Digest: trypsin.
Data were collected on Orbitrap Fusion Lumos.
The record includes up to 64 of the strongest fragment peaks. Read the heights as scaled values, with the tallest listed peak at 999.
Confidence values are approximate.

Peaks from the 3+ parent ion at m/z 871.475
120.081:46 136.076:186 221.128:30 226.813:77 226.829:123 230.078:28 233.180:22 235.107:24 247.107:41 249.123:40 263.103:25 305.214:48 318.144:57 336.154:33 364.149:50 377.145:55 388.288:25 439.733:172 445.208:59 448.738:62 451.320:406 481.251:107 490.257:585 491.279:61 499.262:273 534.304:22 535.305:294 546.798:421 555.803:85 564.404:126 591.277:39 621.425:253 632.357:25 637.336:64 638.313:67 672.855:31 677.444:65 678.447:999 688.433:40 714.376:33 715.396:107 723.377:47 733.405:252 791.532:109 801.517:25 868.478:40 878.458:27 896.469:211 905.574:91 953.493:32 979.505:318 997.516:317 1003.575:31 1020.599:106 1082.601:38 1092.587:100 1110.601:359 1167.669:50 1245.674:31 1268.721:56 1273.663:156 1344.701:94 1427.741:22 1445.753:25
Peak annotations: 451.320 [y1 +K[+304.2071]]; 564.404 [y2 +L]; 621.425 [y3 +G]; 678.447 [y4 +G]; 791.532 [y5 +I]; 905.574 [y6 +N]; 1020.599 [y7 +D]; 1167.669 [y8 +F]; 1268.721 [y9 +T]; 535.305 [b2 +[+304.2071]-TE]; 632.357 [b3 +P]; 733.405 [b4 +T]; 896.469 [b5 +Y]; 997.516 [b6 +T]; 1110.601 [b7 +L]; 1273.663 [b8 +Y]; 1344.701 [b9 +A]; 1445.753 [b10 +T]; 1003.575 [y7-NH3]; 715.396 [b4-H2O]; 878.458 [b5-H2O]; 979.505 [b6-H2O]; 1092.587 [b7-H2O]; 1427.741 [b10-H2O]; 868.478 [a5]; 1082.601 [a7]; 1245.674 [a8]; 221.128 [internal-TF-CO]; 230.078 [internal-DN]; 235.107 [internal-YA]; 249.123 [internal-TF]; 263.103 [internal-FD]; 318.144 [internal-YAT-H2O]; 336.154 [internal-YAT]; 364.149 [internal-TFD]; 377.145 [internal-FDN]; 120.081 [immonium F]; 136.076 [immonium Y]; 305.214 [intact tag]
Proposed sequence: [+304.2071]-TEPTYTLYATFDNIGGLK[+304.2071] (confidence 0.65); or [+304.2071]-TEPTYTIYATFDNIGGLK[+304.2071] (confidence 0.35)
The sequence fits with Ile and with Leu.
Observed mass: 2611.403 Da